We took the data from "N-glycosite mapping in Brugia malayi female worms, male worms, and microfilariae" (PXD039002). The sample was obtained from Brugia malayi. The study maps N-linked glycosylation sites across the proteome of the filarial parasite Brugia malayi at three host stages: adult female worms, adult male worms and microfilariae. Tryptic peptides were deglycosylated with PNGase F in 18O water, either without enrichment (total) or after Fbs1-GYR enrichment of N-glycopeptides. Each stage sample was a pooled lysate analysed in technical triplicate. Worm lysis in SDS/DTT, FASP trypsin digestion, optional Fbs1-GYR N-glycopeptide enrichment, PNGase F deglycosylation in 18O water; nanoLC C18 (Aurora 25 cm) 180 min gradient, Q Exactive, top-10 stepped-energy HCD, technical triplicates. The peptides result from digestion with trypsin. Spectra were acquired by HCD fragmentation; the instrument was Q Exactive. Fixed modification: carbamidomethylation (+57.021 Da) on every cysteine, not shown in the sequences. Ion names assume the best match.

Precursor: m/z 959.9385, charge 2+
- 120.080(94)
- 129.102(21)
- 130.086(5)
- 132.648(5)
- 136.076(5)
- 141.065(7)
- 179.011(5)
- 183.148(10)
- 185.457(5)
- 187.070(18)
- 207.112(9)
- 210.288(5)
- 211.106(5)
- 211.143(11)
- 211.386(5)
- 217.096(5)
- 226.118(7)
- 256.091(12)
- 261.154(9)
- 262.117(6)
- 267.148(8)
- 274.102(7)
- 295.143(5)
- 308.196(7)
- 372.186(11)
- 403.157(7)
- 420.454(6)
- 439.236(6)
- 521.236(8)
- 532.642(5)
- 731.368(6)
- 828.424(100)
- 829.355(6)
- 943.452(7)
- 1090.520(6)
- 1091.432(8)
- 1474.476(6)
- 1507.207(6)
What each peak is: 261.154 = y2, 521.236 = y4, 731.368 = y6, 828.424 = y7, 943.452 = y8, 1090.520 = y9, 187.070 = b2, 274.102 = b3, 829.355 = b7, 1091.432 = b9, 129.102 = y1-H2O, 130.086 = y1-NH3, 372.186 = y3-H2O, 256.091 = b3-H2O, 403.157 = b4-H2O, 183.148 = int(PL-CO), 211.143 = int(PL), 262.117 = int(FN), 267.148 = int(FF-CO), 295.143 = int(FF), 308.196 = int(PPL), 439.236 = int(PPLM), 120.080 = immonium F
Rank 1: ADSFFNFFDPPLMENK
Posterior probability: 0.99
Mods: none; Chemical formula: C90H123N19O26S; Monoisotopic mass: 1917.8607 Da; Mass error: +0.9 ppm; Matched intensity: 81%; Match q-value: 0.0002; From protein: BMA-NAP-1 (Bma-nap-1, A0A0K0J8P5); Residues: 243-258; Protein's organism: Brugia malayi; Measured neutral mass: 1917.862 Da